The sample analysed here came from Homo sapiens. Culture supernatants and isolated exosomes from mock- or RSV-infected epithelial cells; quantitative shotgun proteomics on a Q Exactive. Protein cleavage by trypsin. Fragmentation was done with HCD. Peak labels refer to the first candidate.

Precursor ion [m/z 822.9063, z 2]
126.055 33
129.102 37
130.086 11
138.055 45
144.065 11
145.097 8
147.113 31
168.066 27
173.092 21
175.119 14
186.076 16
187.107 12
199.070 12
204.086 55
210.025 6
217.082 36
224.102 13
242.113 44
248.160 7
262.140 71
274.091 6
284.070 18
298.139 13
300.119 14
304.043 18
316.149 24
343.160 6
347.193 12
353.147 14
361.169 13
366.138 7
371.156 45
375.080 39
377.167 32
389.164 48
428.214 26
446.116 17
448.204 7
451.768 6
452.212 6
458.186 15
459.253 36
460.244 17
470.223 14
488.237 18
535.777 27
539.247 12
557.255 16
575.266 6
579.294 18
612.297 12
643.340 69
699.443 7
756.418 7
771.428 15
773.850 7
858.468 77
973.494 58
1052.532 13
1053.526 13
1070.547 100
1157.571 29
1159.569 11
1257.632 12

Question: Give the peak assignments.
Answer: y1 +K = 147.113, y2 +T = 248.160, y4 +PN = 459.253, y6 +PS = 643.340, y7 +K = 771.428, y8 +S = 858.468, y9 +N(deam) = 973.494, y10 +P = 1070.547, y10^2 = 535.777, y11 +S = 1157.571, y11^2 = 579.294, b2 +AT = 173.092, b4 +SE = 389.164, b5 +V = 488.237, b6 +S = 575.266, y1-H2O = 129.102, y1-NH3 = 130.086, y10-H2O = 1052.532, y10-NH3 = 1053.526, b3-H2O = 242.113, b4-H2O = 371.156, b5-H2O = 470.223, b6-H2O = 557.255, a2 = 145.097, a4 = 361.169, int VS = 187.107, int SE-H2O = 199.070, int SE = 217.082, int SEV-H2O = 298.139, int SPN(deam) = 300.119, int SEV = 316.149, int PN(deam)SK = 428.214, int PN(deam)SKPS = 612.297

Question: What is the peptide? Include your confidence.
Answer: ATSEVSPN(deam)SKPSPNTK (prob. 99%)

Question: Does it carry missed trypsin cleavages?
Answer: None present.

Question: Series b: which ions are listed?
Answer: b2, b4, b5 and b6.

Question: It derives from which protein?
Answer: Parathyroid hormone-related protein (PTHLH, P12272), residues 74 to 89.